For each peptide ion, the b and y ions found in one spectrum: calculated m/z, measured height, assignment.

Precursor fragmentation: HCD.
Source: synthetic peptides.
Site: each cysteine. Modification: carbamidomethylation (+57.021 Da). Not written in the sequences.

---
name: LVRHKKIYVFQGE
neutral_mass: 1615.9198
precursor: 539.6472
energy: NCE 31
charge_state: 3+
moz: [1137.725, 1038.657, 875.594, 735.441, 706.930, 642.901, 634.415, 569.366, 519.832, 506.320, 480.209, 438.301, 381.758, 369.261, 333.140, 317.711, 205.082, 148.060]
intensity: [3, 2, 4, 31, 74, 100, 16, 79, 17, 10, 2, 7, 3, 8, 6, 3, 76, 75]
assignment: ["b9", "b8", "b7", "b12++", "b11++", "b10++", "b5", "b9++", "b8++", "b4", "y4", "b7++", "b6++", "b3", "y3", "b5++", "y2", "y1"]

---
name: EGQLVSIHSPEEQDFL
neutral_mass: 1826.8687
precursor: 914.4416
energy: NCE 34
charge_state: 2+
moz: [1549.713, 1434.686, 1400.669, 1306.627, 1301.601, 1214.569, 1177.585, 1101.485, 1048.542, 964.426, 951.489, 877.394, 864.457, 780.341, 727.398, 651.304, 614.314, 527.282, 522.256, 428.214, 315.130, 279.170, 187.071, 132.102]
intensity: [6, 3, 5, 5, 8, 1, 5, 6, 2, 5, 15, 13, 9, 7, 2, 9, 3, 6, 3, 27, 100, 29, 3, 10]
assignment: ["b14", "b13", "y12", "b12", "y11", "y10", "b11", "y9", "b10", "y8", "b9", "y7", "b8", "y6", "b7", "y11++", "b6", "b5", "y4", "b4", "b3", "y2", "b2", "y1"]

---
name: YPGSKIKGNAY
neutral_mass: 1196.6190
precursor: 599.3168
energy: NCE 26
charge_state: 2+
moz: [1034.563, 1016.552, 945.515, 937.510, 880.489, 831.472, 793.457, 774.451, 665.362, 646.356, 552.278, 533.272, 517.785, 508.780, 473.261, 469.259, 424.183, 405.177, 318.145, 261.123, 253.118, 182.081]
intensity: [7, 2, 3, 24, 4, 1, 4, 6, 6, 4, 5, 5, 100, 55, 7, 14, 2, 3, 3, 12, 4, 3]
assignment: ["y10", "b10", "b9", "y9", "y8", "b8", "y7", "b7", "y6", "b6", "y5", "b5", "y10++", "b10++", "b9++", "y9++", "y4", "b4", "b3", "b2", "y2", "y1"]

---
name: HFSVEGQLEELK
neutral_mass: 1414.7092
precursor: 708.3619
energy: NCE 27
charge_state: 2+
moz: [1278.658, 1269.611, 1156.527, 1131.589, 1044.557, 1027.484, 945.489, 898.442, 816.446, 785.358, 759.425, 657.299, 639.832, 631.366, 600.278, 578.767, 522.782, 518.282, 514.246, 471.235, 449.725, 393.182, 389.239, 372.167, 285.135, 260.197, 147.113]
intensity: [38, 9, 22, 100, 13, 9, 18, 7, 18, 10, 2, 2, 4, 6, 11, 3, 1, 7, 5, 6, 4, 2, 8, 10, 99, 17, 11]
assignment: ["y11", "b11", "b10", "y10", "y9", "b9", "y8", "b8", "y7", "b7", "y6", "b6", "y11++", "y5", "b5", "b10++", "y9++", "y4", "b9++", "b4", "b8++", "b7++", "y3", "b3", "b2", "y2", "y1"]

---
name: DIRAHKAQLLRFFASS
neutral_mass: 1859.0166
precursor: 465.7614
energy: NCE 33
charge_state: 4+
moz: [834.478, 798.960, 792.448, 725.425, 721.410, 651.891, 593.315, 585.665, 573.841, 556.655, 532.976, 517.299, 483.953, 460.757, 456.257, 434.930, 396.727, 385.219, 361.209, 297.161, 229.118, 193.082, 106.050]
intensity: [19, 26, 3, 12, 6, 7, 35, 14, 3, 68, 82, 10, 32, 9, 6, 33, 38, 5, 56, 5, 3, 37, 100]
assignment: ["b14++", "b13++", "b7", "b12++", "b6", "b11++", "b5", "b15+++", "b10++", "b14+++", "b13+++", "b9++", "b12+++", "b8++", "b4", "b11+++", "b7++", "b3", "b6++", "b5++", "b2", "y2", "y1"]

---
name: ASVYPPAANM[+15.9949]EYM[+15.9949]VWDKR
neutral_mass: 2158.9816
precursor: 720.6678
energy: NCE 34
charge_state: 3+
moz: [1310.572, 1142.530, 1013.487, 870.398, 850.424, 821.871, 773.345, 703.389, 604.320, 507.247, 425.716, 421.208, 418.241, 303.214, 302.664, 258.145, 175.119, 159.076]
intensity: [6, 4, 5, 39, 5, 23, 3, 11, 21, 5, 3, 3, 10, 100, 3, 21, 36, 12]
assignment: ["b12", "y8", "y7", "y14++", "y6", "y13++", "y12++", "y5", "y4", "y7++", "y6++", "b4", "y3", "y2", "y4++", "b3", "y1", "b2"]